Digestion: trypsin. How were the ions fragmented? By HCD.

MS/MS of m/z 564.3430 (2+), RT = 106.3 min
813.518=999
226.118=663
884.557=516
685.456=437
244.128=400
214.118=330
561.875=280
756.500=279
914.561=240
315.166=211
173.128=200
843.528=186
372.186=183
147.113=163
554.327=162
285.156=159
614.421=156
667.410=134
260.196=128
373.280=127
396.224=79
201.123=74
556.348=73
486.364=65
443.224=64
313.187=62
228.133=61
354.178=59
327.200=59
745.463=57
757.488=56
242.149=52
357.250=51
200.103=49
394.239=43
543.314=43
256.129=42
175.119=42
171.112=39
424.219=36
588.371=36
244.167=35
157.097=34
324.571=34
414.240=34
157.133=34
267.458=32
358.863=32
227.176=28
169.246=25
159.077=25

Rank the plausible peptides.
(+43.01)-SLAGAAQILLK
Chance of being right: 99%

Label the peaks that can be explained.
147.11,y1 +K
260.20,y2 +L
373.28,y3 +L
486.36,y4 +I
614.42,y5 +Q
685.46,y6 +A
756.50,y7 +A
813.52,y8 +G
884.56,y9 +A
244.13,b2 +(+43.01)-SL
315.17,b3 +A
372.19,b4 +G
443.22,b5 +A
226.12,b2-H2O
354.18,b4-H2O
200.10,internal-AQ
227.18,internal-IL
242.15,internal-QI
313.19,internal-AQI